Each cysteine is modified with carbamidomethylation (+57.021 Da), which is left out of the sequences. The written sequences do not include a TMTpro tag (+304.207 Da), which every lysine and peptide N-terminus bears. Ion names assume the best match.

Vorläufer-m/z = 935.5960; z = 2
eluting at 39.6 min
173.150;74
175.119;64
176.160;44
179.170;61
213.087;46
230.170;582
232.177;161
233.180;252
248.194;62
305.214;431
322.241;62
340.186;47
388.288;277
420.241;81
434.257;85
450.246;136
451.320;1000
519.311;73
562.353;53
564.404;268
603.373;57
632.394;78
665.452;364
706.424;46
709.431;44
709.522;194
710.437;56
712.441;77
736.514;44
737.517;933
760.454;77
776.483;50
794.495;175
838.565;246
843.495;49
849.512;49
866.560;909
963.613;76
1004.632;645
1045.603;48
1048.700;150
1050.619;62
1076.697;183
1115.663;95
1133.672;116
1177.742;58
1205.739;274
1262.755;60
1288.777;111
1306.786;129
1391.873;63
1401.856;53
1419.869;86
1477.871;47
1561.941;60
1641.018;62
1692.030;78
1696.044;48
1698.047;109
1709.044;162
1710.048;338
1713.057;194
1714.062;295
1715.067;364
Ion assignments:
- 451.320: y1 +K
- 564.404: y2 +L
- 665.452: y3 +T
- 794.495: y4 +E
- 1004.632: y6 +PL
- 1133.672: y7 +E
- 737.517: b1 +K
- 866.560: b2 +E
- 963.613: b3 +P
- 1076.697: b4 +L
- 1205.739: b5 +E
- 603.373: b5(2+)
- 1306.786: b6 +T
- 1419.869: b7 +L
- 710.437: b7(2+)
- 776.483: y4-18
- 1115.663: y7-18
- 1288.777: b6-18
- 1401.856: b7-18
- 709.522: a1
- 838.565: a2
- 1048.700: a4
- 1177.742: a5
- 1391.873: a7
- 340.186: internal-EPL
- 305.214: tag ion
Best match: KEPLETLK (confidence 99%)
Mods: only the fixed ones; Molecular formula: C67[13C]21H151N13[15N]6O23; Calculated monoisotopic mass: 1869.1757 Da; Precursor error: +0.9 ppm; Share of listed intensity explained: 60%; Backbone bonds with an ion: 7 of 7; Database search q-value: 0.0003

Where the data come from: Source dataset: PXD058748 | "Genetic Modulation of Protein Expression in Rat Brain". Taxon: Rattus norvegicus. Conditions of this sample: material: whole brain. Proteins were subjected to digestion with trypsin. For these measurements the instrument was Orbitrap Fusion and fragmentation was done by HCD.